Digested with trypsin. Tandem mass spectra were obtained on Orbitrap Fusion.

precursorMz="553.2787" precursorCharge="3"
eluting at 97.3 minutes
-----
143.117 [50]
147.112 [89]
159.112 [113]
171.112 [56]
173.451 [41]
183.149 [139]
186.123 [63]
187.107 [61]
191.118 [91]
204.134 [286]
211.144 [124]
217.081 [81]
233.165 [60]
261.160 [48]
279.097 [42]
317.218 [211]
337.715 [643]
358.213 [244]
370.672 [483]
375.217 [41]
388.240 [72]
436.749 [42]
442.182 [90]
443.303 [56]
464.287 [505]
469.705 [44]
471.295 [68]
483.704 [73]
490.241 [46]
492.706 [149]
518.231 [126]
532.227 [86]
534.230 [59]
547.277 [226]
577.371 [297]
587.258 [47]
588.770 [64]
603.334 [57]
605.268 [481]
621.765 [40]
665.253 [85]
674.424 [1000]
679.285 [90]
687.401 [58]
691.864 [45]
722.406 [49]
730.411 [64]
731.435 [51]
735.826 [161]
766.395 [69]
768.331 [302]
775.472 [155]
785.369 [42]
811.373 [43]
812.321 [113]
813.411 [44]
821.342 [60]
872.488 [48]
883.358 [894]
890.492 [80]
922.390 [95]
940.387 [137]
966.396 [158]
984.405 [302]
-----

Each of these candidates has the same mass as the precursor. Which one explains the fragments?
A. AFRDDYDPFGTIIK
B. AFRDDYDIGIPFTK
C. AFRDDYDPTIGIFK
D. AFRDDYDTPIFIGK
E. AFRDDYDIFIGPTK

D

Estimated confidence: near certain
What each peak is:
y_1: 147.112
y_2: 204.134
y_3: 317.218
y_3^2+: 159.112
y_4: 464.287
y_5: 577.371
y_6: 674.424
y_6^2+: 337.715
y_7: 775.472
y_7^2+: 388.240
y_8: 890.492
b_3: 375.217
b_4: 490.241
b_5: 605.268
b_6: 768.331
b_7: 883.358
b_7^2+: 442.182
b_8: 984.405
b_8^2+: 492.706
y_2-H2O: 186.123
y_2-NH3: 187.107
y_8-H2O: 872.488
y_8-H2O^2+: 436.749
b_5-H2O: 587.258
b_8-H2O: 966.396
b_8-H2O^2+: 483.704
b_9-H2O^2+: 532.227
b_10-H2O^2+: 588.770
a_2: 191.118
precursor-H2O^3+: 547.277
internal IG-CO: 143.117
internal IG: 171.112
internal PI-CO: 183.149
internal PI: 211.144
internal DT: 217.081
internal IF-CO: 233.165
internal IF: 261.160
internal DY: 279.097
internal PIF: 358.213
internal PIFI: 471.295
internal FRDD: 534.230